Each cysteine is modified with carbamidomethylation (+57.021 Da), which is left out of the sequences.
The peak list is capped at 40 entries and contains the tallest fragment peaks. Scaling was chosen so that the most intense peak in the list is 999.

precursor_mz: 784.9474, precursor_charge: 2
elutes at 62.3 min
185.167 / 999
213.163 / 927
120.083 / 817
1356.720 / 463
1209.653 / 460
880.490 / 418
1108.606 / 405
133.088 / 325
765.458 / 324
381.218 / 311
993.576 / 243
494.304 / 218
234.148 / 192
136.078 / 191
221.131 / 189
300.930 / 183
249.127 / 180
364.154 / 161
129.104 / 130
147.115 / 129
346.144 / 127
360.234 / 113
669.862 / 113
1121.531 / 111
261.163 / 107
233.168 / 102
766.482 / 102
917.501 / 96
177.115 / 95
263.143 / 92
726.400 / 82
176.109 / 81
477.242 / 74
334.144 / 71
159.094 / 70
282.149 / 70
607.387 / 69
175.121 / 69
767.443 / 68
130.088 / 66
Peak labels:
147.115  y1 +K
234.148  y2 +S
381.218  y3 +F
494.304  y4 +L
607.387  y5 +I
765.458  y7 +GT
880.490  y8 +D
993.576  y9 +L
1108.606  y10 +D
1209.653  y11 +T
1356.720  y12 +F
213.163  b2 +VL
360.234  b3 +F
129.104  y1-H2O
130.088  y1-NH3
669.862  y12-H2O²⁺
726.400  y13-H2O²⁺
185.167  a2
221.131  internal FT-CO
233.168  internal LF-CO
249.127  internal FT
261.163  internal LF
346.144  internal FTD-H2O
364.154  internal FTD
477.242  internal LFTD
120.083  Imm-F
Proposed peptide: VLFTDLDGTILFSK
Probability correct: 90%
PTMs: none; Chemical formula: C74H117N15O22; Calculated mass: 1567.8498 Da; Error: +19.4 ppm; Cleavages seen: 11 of 13; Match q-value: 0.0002; Protein match: HAD hydrolase family protein (RAK27_13160, A0AAW9K8P2); Residues: 4-17; Precursor neutral mass: 1567.880 Da

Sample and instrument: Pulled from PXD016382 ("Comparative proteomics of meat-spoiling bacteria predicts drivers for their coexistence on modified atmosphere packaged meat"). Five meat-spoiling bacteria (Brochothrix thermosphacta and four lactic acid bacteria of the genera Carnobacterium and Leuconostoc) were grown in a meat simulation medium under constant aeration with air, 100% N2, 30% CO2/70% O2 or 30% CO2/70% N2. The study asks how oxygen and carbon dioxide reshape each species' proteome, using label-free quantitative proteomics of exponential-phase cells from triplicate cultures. Proteolysis: trypsin. Spectra were acquired by HCD fragmentation; the instrument was Q Exactive HF-X.